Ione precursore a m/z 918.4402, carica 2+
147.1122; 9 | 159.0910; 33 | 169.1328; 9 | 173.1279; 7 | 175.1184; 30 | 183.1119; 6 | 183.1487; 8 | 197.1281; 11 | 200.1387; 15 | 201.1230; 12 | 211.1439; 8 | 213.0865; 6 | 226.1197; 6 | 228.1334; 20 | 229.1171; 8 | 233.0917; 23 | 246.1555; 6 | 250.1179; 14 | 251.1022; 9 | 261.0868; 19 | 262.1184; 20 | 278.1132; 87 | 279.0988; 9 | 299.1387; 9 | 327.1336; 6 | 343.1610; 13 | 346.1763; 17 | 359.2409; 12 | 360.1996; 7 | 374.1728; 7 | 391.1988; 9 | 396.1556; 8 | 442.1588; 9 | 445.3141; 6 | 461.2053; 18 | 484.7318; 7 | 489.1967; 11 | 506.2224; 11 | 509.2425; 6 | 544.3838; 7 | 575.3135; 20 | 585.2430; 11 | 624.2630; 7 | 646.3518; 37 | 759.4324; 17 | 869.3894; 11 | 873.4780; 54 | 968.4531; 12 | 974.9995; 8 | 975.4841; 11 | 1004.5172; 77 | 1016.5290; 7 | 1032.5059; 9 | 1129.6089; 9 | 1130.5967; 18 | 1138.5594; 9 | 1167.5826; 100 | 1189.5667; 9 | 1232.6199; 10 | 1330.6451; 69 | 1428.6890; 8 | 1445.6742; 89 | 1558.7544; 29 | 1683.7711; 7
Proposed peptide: YNIDYYMNLASELAR
Confidence: 0.99
Molecular formula: C82H122N20O26S
Theoretical neutral mass: 1834.8560 Da
Measured neutral mass: 1834.866 Da
Assignments: {"175.1184": "y1", "246.1555": "y2", "359.2409": "y3", "575.3135": "y5", "646.3518": "y6", "759.4324": "y7", "873.4780": "y8", "1004.5172": "y9", "1167.5826": "y10", "1330.6451": "y11", "1445.6742": "y12", "1558.7544": "y13", "278.1132": "b2", "391.1988": "b3", "506.2224": "b4", "261.0868": "b2-NH3", "374.1728": "b3-NH3", "489.1967": "b4-NH3", "250.1179": "a2", "200.1387": "int(NI-CO)", "201.1230": "int(ID-CO)", "228.1334": "int(NI)", "229.1171": "int(ID)", "251.1022": "int(DY-CO)", "279.0988": "int(DY)", "299.1387": "int(YY-CO)", "327.1336": "int(YY)", "343.1610": "int(NID)", "442.1588": "int(DYY)"}

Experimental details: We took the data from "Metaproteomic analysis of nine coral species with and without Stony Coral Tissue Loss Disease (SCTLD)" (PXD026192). Experimental condition: organism: Meandrina meandrites; material: coral nubbin (tissue with skeleton). Digestion: trypsin. Instrument | Orbitrap Fusion Lumos.